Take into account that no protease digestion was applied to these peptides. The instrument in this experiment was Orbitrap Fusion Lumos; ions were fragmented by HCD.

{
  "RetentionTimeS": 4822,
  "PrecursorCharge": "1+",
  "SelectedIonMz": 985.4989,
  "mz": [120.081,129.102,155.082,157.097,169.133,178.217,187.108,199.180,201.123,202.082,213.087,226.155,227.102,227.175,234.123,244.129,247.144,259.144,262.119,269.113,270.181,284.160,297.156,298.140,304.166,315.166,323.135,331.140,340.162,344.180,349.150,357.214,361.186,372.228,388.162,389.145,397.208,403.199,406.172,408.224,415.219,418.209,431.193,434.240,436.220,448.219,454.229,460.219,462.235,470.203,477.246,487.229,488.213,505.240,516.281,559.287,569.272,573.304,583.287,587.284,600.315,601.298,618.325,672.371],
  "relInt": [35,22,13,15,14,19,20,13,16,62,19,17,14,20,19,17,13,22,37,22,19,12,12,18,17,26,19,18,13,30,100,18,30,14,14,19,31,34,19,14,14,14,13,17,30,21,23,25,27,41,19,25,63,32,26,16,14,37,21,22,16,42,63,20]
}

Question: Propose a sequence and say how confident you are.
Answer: GVISNFVSY (98%)

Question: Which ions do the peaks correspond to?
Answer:
mz,ion
618.325,b6
601.298,b6-NH3
120.081,imm. F
454.229,b5-NH3
269.113,y2
129.102,a2
270.181,b3
357.214,b4
600.315,b6-H2O
157.097,b2

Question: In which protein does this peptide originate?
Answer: Presenilin-associated rhomboid-like protein, mitochondrial (PARL, Q9H300), residues 253 to 261.